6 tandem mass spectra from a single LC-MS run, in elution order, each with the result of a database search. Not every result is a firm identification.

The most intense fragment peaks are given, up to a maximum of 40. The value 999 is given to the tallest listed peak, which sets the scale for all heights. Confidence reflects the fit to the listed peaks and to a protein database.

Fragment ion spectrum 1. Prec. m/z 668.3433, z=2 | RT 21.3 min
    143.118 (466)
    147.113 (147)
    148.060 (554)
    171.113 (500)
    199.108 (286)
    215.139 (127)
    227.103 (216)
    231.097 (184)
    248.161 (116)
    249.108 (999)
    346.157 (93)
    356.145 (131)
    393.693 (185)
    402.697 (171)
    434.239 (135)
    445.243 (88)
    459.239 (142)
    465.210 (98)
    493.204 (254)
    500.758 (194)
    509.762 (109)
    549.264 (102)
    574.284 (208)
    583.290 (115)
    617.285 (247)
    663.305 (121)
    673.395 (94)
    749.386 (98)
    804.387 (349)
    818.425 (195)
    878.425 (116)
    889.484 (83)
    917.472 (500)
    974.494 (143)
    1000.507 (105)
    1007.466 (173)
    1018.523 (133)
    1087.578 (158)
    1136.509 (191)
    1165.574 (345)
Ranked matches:
  VAPEEHPTLLTE: 0.85
  other: 0.15
Modified residues: none
Monoisotopic mass: 1334.6718 Da
Precursor error: +0.2 ppm
Bond coverage: 5 of 11
Residues whose order the peaks leave open: V1-A2, P3-H6, P7-L9
Explained peaks: 143.12 is a2 | 148.06 is y1 | 171.11 is b2 | 199.11 is int(PT) | 215.14 is int(TL) | 227.10 is int(PE) | 231.10 is y2-H2O | 249.11 is y2 | 356.15 is int(PEE) | 465.21 is int(EHPT) | 493.20 is int(PEEH) | 574.28 is y10-H2O++ | 583.29 is y10++ | 663.31 is b6 | 974.49 is b9 | 1087.58 is b10 | 1165.57 is y10

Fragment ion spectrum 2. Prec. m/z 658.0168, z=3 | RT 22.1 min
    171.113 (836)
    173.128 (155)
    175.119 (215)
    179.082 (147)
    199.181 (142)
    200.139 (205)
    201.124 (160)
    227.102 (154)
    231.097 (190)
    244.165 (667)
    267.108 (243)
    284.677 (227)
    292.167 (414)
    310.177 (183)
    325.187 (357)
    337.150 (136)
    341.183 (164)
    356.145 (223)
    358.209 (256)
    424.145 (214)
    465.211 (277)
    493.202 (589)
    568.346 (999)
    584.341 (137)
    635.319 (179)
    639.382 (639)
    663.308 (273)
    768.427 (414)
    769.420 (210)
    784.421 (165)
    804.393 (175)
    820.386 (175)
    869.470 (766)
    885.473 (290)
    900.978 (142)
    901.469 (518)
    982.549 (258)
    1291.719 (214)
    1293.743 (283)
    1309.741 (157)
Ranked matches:
  VAPEEHP(ox)TLLTEAPLNPK: 0.70
  other: 0.30
Explained peaks: 171.11 is b2 | 227.10 is int(PE) | 231.10 is int(TE) | 244.17 is y2 | 267.11 is int(EH) | 284.68 is y5++ | 325.19 is int(PLN) | 341.18 is y3-NH3 | 356.15 is int(PEE) | 358.21 is y3 | 493.20 is int(PEEH) | 568.35 is y5 | 635.32 is a6 | 639.38 is y6 | 663.31 is b6 | 768.43 is y7 | 869.47 is y8 | 901.47 is y16++ | 982.55 is y9 | 1291.72 is y12-H2O | 1309.74 is y12

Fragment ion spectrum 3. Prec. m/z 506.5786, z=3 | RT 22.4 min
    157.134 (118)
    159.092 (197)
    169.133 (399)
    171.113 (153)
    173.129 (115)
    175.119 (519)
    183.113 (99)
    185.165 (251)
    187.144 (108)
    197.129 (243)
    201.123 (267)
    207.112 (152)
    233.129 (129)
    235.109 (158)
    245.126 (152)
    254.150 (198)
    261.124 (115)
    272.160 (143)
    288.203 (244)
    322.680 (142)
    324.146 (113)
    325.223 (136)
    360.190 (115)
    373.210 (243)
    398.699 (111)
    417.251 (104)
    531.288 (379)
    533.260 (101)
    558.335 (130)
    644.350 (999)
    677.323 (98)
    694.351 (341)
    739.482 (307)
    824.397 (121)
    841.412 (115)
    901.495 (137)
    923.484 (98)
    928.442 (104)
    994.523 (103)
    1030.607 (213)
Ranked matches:
  IW(ox)HHSFYNELR: 0.60
  IWH(ox)HSFYNELR: 0.15
  other: 0.25
Positional isomers that this scan does not fully resolve.
Explained peaks for the first candidate: 159.09 is imm W | 175.12 is y1 | 288.20 is y2 | 417.25 is y3 | 531.29 is y4 | 533.26 is y8++ | 677.32 is b5 | 694.35 is y5 | 824.40 is b6 | 841.41 is y6 | 928.44 is y7

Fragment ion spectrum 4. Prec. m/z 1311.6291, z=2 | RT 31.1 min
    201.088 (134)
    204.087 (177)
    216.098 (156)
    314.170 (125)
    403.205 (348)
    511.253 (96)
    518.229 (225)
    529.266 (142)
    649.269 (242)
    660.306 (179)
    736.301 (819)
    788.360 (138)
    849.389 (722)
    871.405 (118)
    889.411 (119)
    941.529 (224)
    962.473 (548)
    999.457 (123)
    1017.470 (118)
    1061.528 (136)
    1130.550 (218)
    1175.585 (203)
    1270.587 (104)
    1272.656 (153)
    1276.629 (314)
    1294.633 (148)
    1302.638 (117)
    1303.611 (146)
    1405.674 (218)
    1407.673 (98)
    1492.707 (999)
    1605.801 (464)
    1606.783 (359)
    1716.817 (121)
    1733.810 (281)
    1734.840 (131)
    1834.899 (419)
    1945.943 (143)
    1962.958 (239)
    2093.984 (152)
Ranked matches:
  AELSQMQTQISETNVILSMDNNR: 0.99
Modified residues: none
Monoisotopic mass: 2621.2425 Da
Precursor error: +0.4 ppm
Bond coverage: 18 of 22
Residues whose order the peaks leave open: A1-E2, S4-Q5, N21-R23
Explained peaks: 201.09 is b2 | 216.10 is int(SQ) | 314.17 is b3 | 403.21 is y3 | 511.25 is b5-H2O | 518.23 is y4 | 529.27 is b5 | 649.27 is y5 | 660.31 is b6 | 736.30 is y6 | 788.36 is b7 | 849.39 is y7 | 871.41 is b8-H2O | 889.41 is b8 | 962.47 is y8 | 999.46 is b9-H2O | 1017.47 is b9 | 1061.53 is y9 | 1130.55 is b10 | 1175.59 is y10 | 1276.63 is y11 | 1302.64 is prec-H2O++ | 1405.67 is y12 | 1492.71 is y13 | 1605.80 is y14 | 1716.82 is y15-NH3 | 1834.90 is y16 | 1945.94 is y17-NH3 | 1962.96 is y17 | 2093.98 is y18

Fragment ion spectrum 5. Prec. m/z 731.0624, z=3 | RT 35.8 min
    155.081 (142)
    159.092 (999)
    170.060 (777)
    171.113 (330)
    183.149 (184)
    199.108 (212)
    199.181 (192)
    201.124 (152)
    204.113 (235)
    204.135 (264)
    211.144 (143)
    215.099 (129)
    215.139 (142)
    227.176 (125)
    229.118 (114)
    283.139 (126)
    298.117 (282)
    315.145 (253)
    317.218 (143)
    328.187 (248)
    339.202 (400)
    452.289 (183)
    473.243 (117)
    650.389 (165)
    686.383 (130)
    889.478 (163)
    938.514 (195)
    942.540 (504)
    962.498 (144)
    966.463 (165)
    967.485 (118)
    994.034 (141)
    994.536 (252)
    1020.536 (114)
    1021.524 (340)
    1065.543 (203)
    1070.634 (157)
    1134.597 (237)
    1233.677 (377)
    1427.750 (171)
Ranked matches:
  WQVDLDSLYKPTWQLLGK with an M+1 precursor: 0.90
Modified residues: none
Monoisotopic mass: 2189.1521 Da
Bond coverage: 5 of 17
Residues whose order the peaks leave open: W1-Q2, V3-Y9, P11-L15, G17-K18
Explained peaks: 159.09 is imm W | 204.14 is y2 | 298.12 is b2-NH3 | 315.15 is b2 | 317.22 is y3 | 328.19 is int(VDL) | 938.51 is y16++ | 942.54 is y8 | 1070.63 is y9

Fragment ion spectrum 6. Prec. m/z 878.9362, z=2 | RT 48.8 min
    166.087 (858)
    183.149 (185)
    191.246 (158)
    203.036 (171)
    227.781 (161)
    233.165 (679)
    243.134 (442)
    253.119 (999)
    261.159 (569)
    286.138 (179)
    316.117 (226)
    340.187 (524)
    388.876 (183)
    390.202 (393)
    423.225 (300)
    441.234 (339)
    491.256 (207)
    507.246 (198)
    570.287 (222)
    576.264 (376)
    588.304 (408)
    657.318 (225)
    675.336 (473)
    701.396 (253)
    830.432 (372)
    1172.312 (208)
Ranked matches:
  FLEGEVPLETFLESF: 0.90
Modified residues: none
Monoisotopic mass: 1755.8607 Da
Precursor error: -1.6 ppm
Bond coverage: 6 of 14
Residues whose order the peaks leave open: F1-L2, G4-E5, P7-E13
Explained peaks: 166.09 is y1 | 233.17 is a2 | 243.13 is int(LE) | 253.12 is y2 | 261.16 is b2 | 286.14 is int(GEV) | 340.19 is int(PLE) | 390.20 is b3 | 441.23 is int(PLET) | 576.26 is b5 | 588.30 is int(PLETF) | 657.32 is b6-H2O | 675.34 is b6

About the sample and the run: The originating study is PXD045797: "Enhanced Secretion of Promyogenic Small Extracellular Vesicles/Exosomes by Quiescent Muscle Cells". Species: Mus musculus. Conditions of this sample: strain: C2C12A2 myoblast subclone; material: small extracellular vesicles (exosomes) from culture supernatant; extract: ultracentrifugation exosome pellet, SDS-PAGE in-gel trypsin digest. Proteins were digested with trypsin. Measured on Orbitrap Exploris 240 (HCD).